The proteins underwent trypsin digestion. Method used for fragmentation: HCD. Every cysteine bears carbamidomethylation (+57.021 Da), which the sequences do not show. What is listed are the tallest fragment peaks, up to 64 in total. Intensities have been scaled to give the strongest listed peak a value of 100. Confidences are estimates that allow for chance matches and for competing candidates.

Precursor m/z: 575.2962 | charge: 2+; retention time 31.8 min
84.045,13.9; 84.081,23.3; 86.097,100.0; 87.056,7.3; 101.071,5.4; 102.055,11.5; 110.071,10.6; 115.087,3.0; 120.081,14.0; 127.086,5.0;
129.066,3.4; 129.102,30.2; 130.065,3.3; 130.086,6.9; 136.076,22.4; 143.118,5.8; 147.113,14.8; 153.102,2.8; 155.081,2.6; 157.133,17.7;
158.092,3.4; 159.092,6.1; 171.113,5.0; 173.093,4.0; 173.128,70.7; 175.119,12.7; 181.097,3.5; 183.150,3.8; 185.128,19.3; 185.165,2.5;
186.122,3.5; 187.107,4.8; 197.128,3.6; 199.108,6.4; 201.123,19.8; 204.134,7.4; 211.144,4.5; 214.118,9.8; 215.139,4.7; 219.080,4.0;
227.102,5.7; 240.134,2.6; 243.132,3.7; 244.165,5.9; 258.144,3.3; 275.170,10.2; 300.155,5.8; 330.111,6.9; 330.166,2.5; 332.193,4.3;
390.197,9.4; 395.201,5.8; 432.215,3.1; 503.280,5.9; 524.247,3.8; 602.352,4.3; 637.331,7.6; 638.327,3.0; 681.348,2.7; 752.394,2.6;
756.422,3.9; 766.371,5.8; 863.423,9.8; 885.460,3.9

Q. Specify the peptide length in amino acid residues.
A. Length: 11 residues.

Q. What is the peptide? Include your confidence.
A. SLEAM[Oxidation]VIDAGK (firm)

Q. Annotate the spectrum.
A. y1 +K = 147.113; y2 +G = 204.134; y3 +A = 275.170; y4 +D = 390.197; y5 +I = 503.280; y6 +V = 602.352; b2 +SL = 201.123; b3 +E = 330.166; y1-H2O = 129.102; y1-NH3 = 130.086; y2-H2O = 186.122; y2-NH3 = 187.107; y3-NH3 = 258.144; y8-CH4SO = 756.422; a2 = 173.128; int. AG-CO = 101.071; int. AG = 129.066; int. LE-CO = 215.139; int. AM[Oxidation] = 219.080; int. LE = 243.132; int. IDA = 300.155; immonium E-H2O = 84.045; immonium K-NH3 = 84.081; immonium L/I = 86.097; immonium E = 102.055

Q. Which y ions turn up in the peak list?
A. y1, y2, y3, y4, y5 and y6.

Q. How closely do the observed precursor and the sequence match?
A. The calculated value is m/z 575.2946, and the resulting error is +2.7 ppm.

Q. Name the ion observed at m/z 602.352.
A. The annotation at m/z 602.352 is y6, which stands for the last 6 residues (VIDAGK), charge 1+.